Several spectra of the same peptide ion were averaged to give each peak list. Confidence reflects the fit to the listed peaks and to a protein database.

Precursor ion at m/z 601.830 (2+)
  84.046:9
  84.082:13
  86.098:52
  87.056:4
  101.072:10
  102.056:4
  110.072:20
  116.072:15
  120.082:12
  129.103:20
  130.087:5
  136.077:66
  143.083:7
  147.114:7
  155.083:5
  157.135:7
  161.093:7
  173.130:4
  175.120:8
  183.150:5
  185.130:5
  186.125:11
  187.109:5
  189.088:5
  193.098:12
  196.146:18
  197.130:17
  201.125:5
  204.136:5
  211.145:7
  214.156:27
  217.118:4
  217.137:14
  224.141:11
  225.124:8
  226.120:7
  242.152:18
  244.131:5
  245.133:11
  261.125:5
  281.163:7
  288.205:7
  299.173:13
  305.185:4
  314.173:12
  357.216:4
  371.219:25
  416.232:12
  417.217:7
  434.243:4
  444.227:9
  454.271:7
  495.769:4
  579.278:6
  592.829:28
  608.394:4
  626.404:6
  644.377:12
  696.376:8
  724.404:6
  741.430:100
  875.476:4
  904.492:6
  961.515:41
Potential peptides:
1. QLGYPGALLRD	probable, 90%
Modified residues: none
Calculated monoisotopic mass: 1201.6455 Da
Matched intensity: 59%
Bonds covered: 4 of 10
Order not shown by the fragments: Q1-L2, G6-D11
Ion assignments: y6 644.38; y7 741.43; y7++ 371.22; y8 904.49; y9 961.52; b2 242.15; b3 299.17; y7-NH3 724.40; b2-H2O 224.14; b2-NH3 225.12; b3-H2O 281.16; b4-H2O 444.23; a1 101.07; a2 214.16; precursor-H2O++ 592.83; int. PG 155.08; int. AL-CO 157.14; int. AL 185.13; int. PGA 226.12; int. YP 261.13; int. PGALLR 608.39; Imm-Q-NH3 84.05; Imm-L/I 86.10; Imm-Y 136.08

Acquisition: The sample was taken from Escherichia coli. MS2 fragmentation method: HCD.